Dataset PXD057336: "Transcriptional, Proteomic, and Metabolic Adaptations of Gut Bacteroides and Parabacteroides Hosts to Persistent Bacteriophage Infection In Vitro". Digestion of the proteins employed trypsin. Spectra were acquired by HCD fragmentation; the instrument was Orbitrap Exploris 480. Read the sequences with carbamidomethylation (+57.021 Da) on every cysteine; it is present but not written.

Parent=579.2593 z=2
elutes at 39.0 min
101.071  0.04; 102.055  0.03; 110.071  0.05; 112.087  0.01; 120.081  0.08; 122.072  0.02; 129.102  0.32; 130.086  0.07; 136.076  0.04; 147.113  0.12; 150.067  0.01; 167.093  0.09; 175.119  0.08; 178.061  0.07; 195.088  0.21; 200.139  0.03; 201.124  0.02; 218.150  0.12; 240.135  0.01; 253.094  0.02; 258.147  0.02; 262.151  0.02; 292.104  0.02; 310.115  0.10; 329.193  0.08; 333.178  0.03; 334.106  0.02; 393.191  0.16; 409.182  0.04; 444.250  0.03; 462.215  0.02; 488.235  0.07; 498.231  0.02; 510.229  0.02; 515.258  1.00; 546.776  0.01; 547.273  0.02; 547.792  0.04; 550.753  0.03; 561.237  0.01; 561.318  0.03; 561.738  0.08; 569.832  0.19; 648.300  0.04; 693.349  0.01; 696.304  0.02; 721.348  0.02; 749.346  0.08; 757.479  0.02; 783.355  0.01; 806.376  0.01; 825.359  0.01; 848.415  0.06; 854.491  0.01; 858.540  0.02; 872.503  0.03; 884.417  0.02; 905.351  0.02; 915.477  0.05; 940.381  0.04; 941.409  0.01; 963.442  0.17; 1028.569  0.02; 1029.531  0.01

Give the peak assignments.
147.11  y1 +K
218.15  y2 +A
333.18  y3 +D
462.22  y4 +E
648.30  y5 +W
749.35  y6 +T
848.42  y7 +V
963.44  y8 +D
550.75  y9(2+) +H
195.09  b2 +GH
310.12  b3 +D
409.18  b4 +V
510.23  b5 +T
696.30  b6 +W
825.36  b7 +E
940.38  b8 +D
129.10  y1-H2O
130.09  y1-NH3
200.14  y2-H2O
201.12  y2-NH3
292.10  b3-H2O
167.09  a2
102.06  imm. E
110.07  imm. H

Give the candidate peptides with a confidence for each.
GHDVTWEDAK (90%)